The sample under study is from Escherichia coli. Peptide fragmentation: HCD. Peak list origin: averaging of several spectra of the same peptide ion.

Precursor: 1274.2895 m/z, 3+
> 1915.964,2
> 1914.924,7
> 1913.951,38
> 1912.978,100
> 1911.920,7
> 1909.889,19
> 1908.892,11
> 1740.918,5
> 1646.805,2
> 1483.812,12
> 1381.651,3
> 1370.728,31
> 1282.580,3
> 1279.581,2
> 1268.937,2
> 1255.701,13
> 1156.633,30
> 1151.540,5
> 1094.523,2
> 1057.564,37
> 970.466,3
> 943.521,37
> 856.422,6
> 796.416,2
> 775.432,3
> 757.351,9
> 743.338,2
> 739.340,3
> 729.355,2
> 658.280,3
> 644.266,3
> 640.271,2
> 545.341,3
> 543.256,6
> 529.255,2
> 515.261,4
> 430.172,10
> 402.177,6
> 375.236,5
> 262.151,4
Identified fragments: 262.15: y2 | 375.24: y3 | 430.17: int(GDAW) | 545.34: y5 | 775.43: y7 | 943.52: y9 | 1057.56: y10 | 1156.63: y11 | 1255.70: y12 | 1370.73: y13 | 1483.81: y14 | 1740.92: y16 | 1908.89: b15 | 1909.89: b15 isotope | 1912.98: y18 | 1913.95: y18 isotope | 1914.92: y18 2nd isotope
Best match: VQHPM(ox)YFDGQFVTWRGDAWIDVVNPATEAVISR
Certainty: 0.90
PTMs: oxidation on M5
Formula: C174H254N46O50S
Monoisotopic mass: 3819.8468 Da
Explained intensity: 82%